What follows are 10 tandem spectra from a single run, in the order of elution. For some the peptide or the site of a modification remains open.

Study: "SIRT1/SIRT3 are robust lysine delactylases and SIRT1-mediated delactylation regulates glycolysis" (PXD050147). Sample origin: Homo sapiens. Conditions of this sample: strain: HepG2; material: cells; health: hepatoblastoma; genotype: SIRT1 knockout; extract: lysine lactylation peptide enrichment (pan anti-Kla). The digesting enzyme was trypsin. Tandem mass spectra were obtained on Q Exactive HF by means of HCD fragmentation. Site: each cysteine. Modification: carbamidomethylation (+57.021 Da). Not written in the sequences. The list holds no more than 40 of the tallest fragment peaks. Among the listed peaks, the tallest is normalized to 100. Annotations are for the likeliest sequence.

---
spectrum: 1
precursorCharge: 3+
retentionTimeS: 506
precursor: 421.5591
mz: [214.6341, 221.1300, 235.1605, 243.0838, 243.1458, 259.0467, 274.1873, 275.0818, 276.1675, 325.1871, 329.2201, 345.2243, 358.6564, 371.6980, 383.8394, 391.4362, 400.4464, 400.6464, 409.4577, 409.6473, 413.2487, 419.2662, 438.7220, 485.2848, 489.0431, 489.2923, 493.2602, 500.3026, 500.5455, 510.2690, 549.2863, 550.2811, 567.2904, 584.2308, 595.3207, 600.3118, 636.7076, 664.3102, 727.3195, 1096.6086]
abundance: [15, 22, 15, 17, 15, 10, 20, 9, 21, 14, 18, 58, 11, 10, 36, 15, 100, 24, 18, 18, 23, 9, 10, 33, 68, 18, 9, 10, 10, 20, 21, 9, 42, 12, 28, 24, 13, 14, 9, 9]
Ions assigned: 274.1873 = y2 +VR, 345.2243 = y3 +A, 549.2863 = y5 +GM[+15.9949], 664.3102 = y6 +D, 567.2904 = y10 2+, 329.2201 = b2 +KK[+72.0211], 485.2848 = y5-CH4SO, 600.3118 = y6-CH4SO
Rank 1: KK[+72.0211]PATDGM[+15.9949]AVR as its M+1 isotope [0.55] / K[+72.0211]KPATDGM[+15.9949]AVR as its M+1 isotope [0.20]
These differ only in where the modification sits.

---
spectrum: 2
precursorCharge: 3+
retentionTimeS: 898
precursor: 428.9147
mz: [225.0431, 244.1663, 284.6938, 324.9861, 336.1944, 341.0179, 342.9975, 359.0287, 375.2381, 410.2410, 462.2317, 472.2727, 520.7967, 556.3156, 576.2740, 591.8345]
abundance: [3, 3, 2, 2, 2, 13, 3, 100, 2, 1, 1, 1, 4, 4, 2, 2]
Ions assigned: 462.2317 = y4, 576.2740 = y5 +N
Rank 1: K[+72.0211]KPGLLNSNNK [0.35] / KK[+72.0211]PGLLNSNNK [0.05]
These differ only in where the modification sits.

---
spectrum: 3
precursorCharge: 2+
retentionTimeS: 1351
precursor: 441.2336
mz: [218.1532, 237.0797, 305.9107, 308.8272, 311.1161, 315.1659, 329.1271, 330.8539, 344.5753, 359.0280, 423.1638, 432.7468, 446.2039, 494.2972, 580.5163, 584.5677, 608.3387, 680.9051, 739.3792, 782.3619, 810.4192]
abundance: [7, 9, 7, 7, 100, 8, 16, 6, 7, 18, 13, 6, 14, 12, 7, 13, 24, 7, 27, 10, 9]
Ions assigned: 494.2972 = y3 +K[+72.0211]FK, 608.3387 = y4 +N, 739.3792 = y5 +M, 810.4192 = y6 +A, 446.2039 = MNK[+72.0211] internal
Rank 1: AAMNK[+72.0211]FK [0.75] / AAMNKFK[+72.0211] [0.15]
These differ only in where the modification sits.
Organism: Homo sapiens

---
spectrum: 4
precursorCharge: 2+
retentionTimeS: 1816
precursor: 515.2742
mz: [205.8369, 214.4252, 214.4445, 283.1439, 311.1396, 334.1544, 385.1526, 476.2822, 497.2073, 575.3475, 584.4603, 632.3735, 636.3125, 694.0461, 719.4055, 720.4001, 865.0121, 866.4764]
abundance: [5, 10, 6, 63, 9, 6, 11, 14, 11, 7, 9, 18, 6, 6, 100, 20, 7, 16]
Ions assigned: 476.2822 = y3 +TK[+72.0211]R, 575.3475 = y4 +V, 632.3735 = y5 +G, 719.4055 = y6 +S, 866.4764 = y7 +F, 311.1396 = b2 +YF, 283.1439 = a2
Rank 1: YFSGVTK[+72.0211]R [0.90]
Intensity explained: 70%
Organism: Homo sapiens

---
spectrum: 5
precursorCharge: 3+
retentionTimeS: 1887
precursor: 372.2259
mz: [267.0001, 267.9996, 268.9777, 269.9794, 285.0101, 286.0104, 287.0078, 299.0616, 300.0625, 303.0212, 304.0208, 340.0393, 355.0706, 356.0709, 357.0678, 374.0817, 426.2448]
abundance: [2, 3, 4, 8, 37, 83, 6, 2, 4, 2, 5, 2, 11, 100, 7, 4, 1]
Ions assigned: none
Rank 1: no confident match

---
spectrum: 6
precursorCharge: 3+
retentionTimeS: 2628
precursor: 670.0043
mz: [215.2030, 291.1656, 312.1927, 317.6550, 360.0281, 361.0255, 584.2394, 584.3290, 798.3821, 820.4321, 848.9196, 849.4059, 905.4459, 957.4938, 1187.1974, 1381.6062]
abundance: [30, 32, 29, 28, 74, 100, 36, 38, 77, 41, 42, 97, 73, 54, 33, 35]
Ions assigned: 291.1656 = y3 +GSK, 820.4321 = y7, 957.4938 = y8 +H, 798.3821 = y14 2+, 848.9196 = y15 2+ +T, 905.4459 = y16 2+ +L, 312.1927 = b3 +TPL
Rank 1: TPLTSADEHVHSK[+72.0211]LEGSK [0.35]

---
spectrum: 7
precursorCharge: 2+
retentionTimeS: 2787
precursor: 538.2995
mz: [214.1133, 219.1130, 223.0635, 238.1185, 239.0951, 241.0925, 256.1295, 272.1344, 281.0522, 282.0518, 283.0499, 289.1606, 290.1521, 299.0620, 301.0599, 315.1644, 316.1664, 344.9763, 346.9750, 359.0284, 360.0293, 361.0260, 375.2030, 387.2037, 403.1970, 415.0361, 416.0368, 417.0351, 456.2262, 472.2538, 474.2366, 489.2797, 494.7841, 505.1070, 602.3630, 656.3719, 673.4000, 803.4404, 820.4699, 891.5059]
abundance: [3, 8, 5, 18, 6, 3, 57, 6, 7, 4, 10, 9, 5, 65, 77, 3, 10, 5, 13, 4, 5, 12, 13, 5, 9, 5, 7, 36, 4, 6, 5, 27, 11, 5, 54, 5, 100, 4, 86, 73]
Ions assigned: 289.1606 = y2 +NR, 489.2797 = y3 +K[+72.0211], 602.3630 = y4 +L, 673.4000 = y5 +A, 820.4699 = y6 +F, 891.5059 = y7 +A, 494.7841 = y8 2+ +P, 256.1295 = b3 +SPA, 403.1970 = b4 +F, 474.2366 = b5 +A, 272.1344 = y2-NH3, 472.2538 = y3-NH3, 656.3719 = y5-NH3, 803.4404 = y6-NH3, 238.1185 = b3-H2O, 456.2262 = b5-H2O, 375.2030 = a4, 219.1130 = AF internal, 290.1521 = AFA internal, 315.1644 = K[+72.0211]N internal, 316.1664 = PAF internal, 387.2037 = PAFA internal
Rank 1: SPAFALK[+72.0211]NR [0.75]

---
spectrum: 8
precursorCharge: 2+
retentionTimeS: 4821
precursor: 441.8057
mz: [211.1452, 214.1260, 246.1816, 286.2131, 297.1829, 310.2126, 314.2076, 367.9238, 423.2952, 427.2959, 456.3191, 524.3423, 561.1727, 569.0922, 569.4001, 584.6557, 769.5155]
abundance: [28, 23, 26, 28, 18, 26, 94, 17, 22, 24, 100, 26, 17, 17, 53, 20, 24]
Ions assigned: 246.1816 = y2 +VK, 456.3191 = y4 +PL, 569.4001 = y5 +I, 769.5155 = y6 +K[+72.0211], 314.2076 = b2 +LK[+72.0211], 427.2959 = b3 +I, 524.3423 = b4 +P, 297.1829 = b2-NH3, 310.2126 = b5-H2O 2+, 286.2131 = a2, 211.1452 = IP internal, 423.2952 = IPLV internal
Rank 1: LK[+72.0211]IPLVK [0.75]

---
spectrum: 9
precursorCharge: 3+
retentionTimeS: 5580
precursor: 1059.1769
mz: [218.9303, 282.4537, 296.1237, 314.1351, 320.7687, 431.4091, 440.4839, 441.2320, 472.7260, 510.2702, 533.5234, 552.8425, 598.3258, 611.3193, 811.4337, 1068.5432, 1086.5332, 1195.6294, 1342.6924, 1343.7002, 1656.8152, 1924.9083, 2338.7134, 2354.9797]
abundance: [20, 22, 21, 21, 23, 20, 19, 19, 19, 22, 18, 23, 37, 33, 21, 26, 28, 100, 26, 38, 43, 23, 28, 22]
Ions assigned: 510.2702 = y4, 611.3193 = y5 +T, 811.4337 = y7 +SI, 1195.6294 = y10 +PSK[+72.0211], 598.3258 = y10 2+, 1342.6924 = y11 +F, 1086.5332 = b11, 296.1237 = PSE-H2O internal, 314.1351 = PSE internal, 1343.7002 = y11 isotope
Rank 1: GSAVATSHFEVGNTCPSEFPSK[+72.0211]SITFTSR as its M+2 isotope [0.40]

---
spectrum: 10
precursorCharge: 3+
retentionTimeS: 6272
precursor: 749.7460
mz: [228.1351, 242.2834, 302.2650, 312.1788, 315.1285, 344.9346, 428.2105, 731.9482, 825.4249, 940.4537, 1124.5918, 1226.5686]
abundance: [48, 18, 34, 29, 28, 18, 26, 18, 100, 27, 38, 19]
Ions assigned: 312.1788 = y2 +HR, 825.4249 = y6, 940.4537 = y7 +D, 228.1351 = b2 +IN, 315.1285 = NEA internal
Rank 1: INEAIVAVQAIIADPK[+72.0211]TDHR as its M+1 isotope [0.40]